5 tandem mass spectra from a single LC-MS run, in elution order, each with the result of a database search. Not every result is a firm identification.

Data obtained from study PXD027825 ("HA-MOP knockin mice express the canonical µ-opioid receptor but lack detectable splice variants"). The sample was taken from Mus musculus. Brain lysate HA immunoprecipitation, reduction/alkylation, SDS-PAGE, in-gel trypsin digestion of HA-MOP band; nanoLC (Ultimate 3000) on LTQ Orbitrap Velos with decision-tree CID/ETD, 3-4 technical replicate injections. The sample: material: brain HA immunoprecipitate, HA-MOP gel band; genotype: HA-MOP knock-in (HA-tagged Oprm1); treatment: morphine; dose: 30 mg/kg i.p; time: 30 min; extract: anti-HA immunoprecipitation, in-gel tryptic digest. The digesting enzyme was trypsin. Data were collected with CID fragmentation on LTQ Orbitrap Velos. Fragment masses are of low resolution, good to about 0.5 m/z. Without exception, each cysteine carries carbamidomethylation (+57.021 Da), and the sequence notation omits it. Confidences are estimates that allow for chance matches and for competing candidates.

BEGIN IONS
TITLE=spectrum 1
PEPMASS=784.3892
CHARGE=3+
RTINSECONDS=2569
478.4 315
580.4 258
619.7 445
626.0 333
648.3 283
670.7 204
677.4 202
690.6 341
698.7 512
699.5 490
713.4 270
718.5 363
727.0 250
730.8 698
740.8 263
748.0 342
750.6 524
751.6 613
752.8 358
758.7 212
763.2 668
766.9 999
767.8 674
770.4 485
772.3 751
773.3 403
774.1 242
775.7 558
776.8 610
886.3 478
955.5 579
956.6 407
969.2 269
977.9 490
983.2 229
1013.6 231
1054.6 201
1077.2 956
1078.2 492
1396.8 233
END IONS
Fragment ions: 955.5 (y(9)), 478.4 (y(9)(2+)), 619.7 (y(12)(2+) +PGQ[+0.9840]), 648.3 (y(13)(2+) +G), 740.8 (y(15)(2+) +QG), 886.3 (y(18)(2+) +PPP), 1077.2 (y(21)(2+) +PQR), 718.5 (y(21)(3+)), 580.4 (b(5)), 677.4 (b(6) +P), 1396.8 (b(14)), 698.7 (b(14)(2+)), 977.9 (b(19)(2+)), 713.4 (y(7)-NH3), 956.6 (y(9)+i)
Sequences that fit:
* TPPQRPPPQGGPGQ[+0.9840]PQGM[+15.9949]QPPGK - moderate
* TPPQRPPPQ[+0.9840]GGPGQPQGM[+15.9949]QPPGK - very weak

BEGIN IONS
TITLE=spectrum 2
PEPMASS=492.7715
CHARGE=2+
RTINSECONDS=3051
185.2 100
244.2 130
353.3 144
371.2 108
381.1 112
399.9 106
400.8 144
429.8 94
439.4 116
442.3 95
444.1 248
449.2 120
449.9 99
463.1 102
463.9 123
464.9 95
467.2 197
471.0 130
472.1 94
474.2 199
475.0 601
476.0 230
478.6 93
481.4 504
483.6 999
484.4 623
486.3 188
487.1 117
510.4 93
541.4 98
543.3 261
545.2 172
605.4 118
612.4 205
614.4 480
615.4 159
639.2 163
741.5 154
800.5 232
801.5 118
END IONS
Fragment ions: 543.3 (y(5)), 614.4 (y(6) +A), 800.5 (y(8) +SV), 400.8 (y(8)(2+)), 185.2 (b(2) +SP), 371.2 (b(4) +SV), 442.3 (b(5) +A), 541.4 (b(6) +V), 612.4 (b(7) +A), 741.5 (b(8) +Q[+0.9840]), 353.3 (b(4)-H2O), 244.2 (y(2) or a(3)), 483.6 (p-H2O(2+)), 615.4 (y(6)+i), 801.5 (y(8)+i)
Sequences that fit:
* SPSVAVAQ[+0.9840]PK - very strong

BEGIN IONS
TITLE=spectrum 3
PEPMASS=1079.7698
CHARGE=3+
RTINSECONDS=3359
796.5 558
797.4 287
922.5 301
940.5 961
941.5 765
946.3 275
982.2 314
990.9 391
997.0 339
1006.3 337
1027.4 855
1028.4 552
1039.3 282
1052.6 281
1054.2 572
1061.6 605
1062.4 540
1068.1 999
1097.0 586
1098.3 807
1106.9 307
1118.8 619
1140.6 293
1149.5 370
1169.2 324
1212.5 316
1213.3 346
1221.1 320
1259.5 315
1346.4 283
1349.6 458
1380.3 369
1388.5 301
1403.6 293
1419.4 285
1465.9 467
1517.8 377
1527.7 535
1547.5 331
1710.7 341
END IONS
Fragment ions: 796.5 (y(10)), 940.5 (y(12) +GS), 1027.4 (y(13) +S), 1098.3 (y(14) +A), 1527.7 (y(19)), 946.3 (y(23)(2+)), 1061.6 (y(25)(2+) +E[+14.0157]S), 1118.8 (y(27)(2+) +GG), 1349.6 (y(33)(2+)), 1259.5 (b(16)), 1346.4 (b(17) +S), 1403.6 (b(18) +G), 1547.5 (b(20) +GS), 1710.7 (b(21) +Y), 1006.3 (b(25)(2+)), 1149.5 (b(28)(2+) +EAS), 1388.5 (b(34)(2+)), 1517.8 (b(38)(2+)), 1052.6 (y(25)-H2O(2+)), 1140.6 (b(28)-H2O(2+)), 797.4 (y(10)+i), 1028.4 (y(13)+i)
Sequences that fit:
* GGSGGSHGGGSGFGGE[+14.0157]SGGSYGGGEEASGSGGGYGGGSGK - very weak

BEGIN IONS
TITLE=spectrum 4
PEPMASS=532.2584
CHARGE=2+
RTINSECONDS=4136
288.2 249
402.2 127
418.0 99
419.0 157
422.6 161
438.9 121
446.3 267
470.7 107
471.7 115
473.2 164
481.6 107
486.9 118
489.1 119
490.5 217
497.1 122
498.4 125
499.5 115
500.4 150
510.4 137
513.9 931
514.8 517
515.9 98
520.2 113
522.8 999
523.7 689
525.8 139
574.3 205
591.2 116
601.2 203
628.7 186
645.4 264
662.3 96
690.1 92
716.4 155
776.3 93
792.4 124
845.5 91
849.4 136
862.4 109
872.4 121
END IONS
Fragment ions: 288.2 (y(2) +LR), 645.4 (y(5) +LED), 716.4 (y(6) +A), 845.5 (y(7) +Q[+0.9840]), 419.0 (b(4)), 776.3 (b(7) +LED), 402.2 (b(4)-NH3), 872.4 (b(8)-NH3), 522.8 (p-H2O(2+))
Sequences that fit:
* M[+15.9949]AQ[+0.9840]ALEDLR - strong

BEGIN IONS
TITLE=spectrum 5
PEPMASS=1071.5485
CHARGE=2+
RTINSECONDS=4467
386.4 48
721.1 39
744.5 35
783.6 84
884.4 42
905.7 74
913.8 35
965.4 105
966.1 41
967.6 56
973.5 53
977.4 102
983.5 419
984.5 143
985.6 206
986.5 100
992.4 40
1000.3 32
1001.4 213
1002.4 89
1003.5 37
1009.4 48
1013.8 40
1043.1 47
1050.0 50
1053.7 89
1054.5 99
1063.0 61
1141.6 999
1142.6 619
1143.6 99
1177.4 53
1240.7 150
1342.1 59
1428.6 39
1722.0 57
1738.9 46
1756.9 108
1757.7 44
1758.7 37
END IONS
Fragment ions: 386.4 (y(4)), 744.5 (y(8)), 1141.6 (y(12)), 1240.7 (y(13) +V), 1428.6 (y(15) +ST), 985.6 (y(20)(2+)), 1001.4 (b(10)), 1756.9 (b(18)), 884.4 (b(9)-H2O), 983.5 (b(10)-H2O), 1738.9 (b(18)-H2O), 984.5 (b(10)-H2O+i), 1002.4 (b(10)+i), 1142.6 (y(12)+i), 1757.7 (b(18)+i)
Sequences that fit:
* ATPATE[+14.0157]ESTVPATQSSALPAAK - very weak
* ATPATEE[+14.0157]STVPATQSSALPAAK - very weak